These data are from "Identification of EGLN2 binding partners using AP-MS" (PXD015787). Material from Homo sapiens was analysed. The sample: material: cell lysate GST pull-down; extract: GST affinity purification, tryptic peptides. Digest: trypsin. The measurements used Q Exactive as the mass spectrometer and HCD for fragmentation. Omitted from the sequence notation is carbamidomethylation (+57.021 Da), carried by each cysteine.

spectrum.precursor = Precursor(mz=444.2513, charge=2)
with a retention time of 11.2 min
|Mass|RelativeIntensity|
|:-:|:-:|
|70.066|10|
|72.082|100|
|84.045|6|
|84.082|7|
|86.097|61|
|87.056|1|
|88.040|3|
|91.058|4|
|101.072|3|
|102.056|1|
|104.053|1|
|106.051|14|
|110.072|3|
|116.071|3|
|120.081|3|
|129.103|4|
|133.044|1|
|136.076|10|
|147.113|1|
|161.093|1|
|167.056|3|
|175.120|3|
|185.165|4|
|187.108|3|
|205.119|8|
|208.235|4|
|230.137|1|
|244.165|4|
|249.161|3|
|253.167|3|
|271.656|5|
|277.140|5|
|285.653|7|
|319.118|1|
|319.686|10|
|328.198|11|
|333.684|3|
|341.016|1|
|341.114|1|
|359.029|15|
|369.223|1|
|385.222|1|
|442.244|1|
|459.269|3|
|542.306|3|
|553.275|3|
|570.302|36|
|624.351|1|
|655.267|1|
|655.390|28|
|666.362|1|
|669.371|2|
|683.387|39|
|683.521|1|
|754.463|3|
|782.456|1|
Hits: {"LRDGQLVS": "98%"}
Bonds covered: 5 of 7
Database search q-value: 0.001
Taxon: Homo sapiens
Precursor neutral mass: 886.488 Da
Peptide ends: one end was not made by the enzyme
Residues whose order the peaks leave open: L1-D3
What each peak is: 106.051 is y1, 205.119 is y2, 385.222 is b3, 442.244 is b4, 570.302 is b5, 285.653 is b5^2, 683.387 is b6, 782.456 is b7, 88.040 is y1-H2O, 187.108 is y2-H2O, 253.167 is b2-NH3, 553.275 is b5-NH3, 277.140 is b5-NH3^2, 666.362 is b6-NH3, 333.684 is b6-NH3^2, 542.306 is a5, 655.390 is a6, 754.463 is a7, 72.082 is immonium V, 84.045 is immonium Q-NH3, 86.097 is immonium L/I, 101.072 is immonium Q